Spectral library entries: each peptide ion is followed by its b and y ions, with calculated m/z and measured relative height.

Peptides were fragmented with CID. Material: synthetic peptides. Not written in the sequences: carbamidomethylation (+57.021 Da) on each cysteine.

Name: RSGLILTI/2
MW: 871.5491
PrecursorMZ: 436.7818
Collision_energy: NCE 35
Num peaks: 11
132.1019 140 y1
233.1496 669 y2
320.7107 20 b6(2+)
346.2336 260 y3
371.2345 999 b7(2+)
414.2459 120 b4
459.3177 40 y4
527.3300 370 b5
629.4232 20 y6
640.4141 919 b6
741.4617 879 b7

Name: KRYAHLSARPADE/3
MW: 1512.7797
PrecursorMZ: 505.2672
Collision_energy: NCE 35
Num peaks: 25
148.0604 10 y1
260.1555 20 b4(2+)
263.0874 20 y2
285.2033 10 b2
328.6850 789 b5(2+)
329.6614 240 y6(2+)
385.2270 809 b6(2+)
428.7430 120 b7(2+)
429.7194 110 y8(2+)
431.1772 140 y4
448.2667 20 b3
464.2616 40 b8(2+)
519.3038 70 b4
533.7675 50 y10(2+)
542.3121 100 b9(2+)
587.2784 60 y5
590.8385 20 b10(2+)
615.2991 20 y11(2+)
626.3571 50 b11(2+)
656.3627 230 b5
658.3155 230 y6
683.8705 330 b12(2+)
693.3497 60 y12(2+)
745.3475 999 y7
858.4316 390 y8

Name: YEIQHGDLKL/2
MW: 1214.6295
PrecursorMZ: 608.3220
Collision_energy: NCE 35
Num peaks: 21
260.1969 150 y2
293.1132 360 b2
341.6978 10 y6(2+)
373.2809 480 y3
406.1973 80 b3
422.1852 10 b7(2+)
462.2691 250 y8(2+)
488.3079 30 y4
526.7904 80 y9(2+)
534.2559 100 b4
542.7747 460 b9(2+)
545.3293 170 y5
671.3148 140 b5
682.3882 330 y6
728.3362 40 b6
810.4468 110 y7
843.3632 999 b7
923.5309 250 y8
956.4472 739 b8
1052.5735 10 y9
1084.5422 30 b9

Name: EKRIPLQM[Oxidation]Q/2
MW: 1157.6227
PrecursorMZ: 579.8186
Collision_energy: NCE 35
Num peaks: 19
258.1448 102 b2
294.1118 102 y2
312.6950 51 b5(2+)
369.2371 17 b6(2+)
414.2459 322 b3
422.1704 51 y3
433.2664 68 b7(2+)
451.2498 34 y7(2+)
506.7841 999 b8(2+)
515.2973 982 y8(2+)
527.3300 305 b4
535.2545 68 y4
624.3828 34 b5
632.3073 271 y5
737.4669 135 b6
745.3913 102 y6
865.5254 203 b7
901.4924 68 y7
1012.5608 237 b8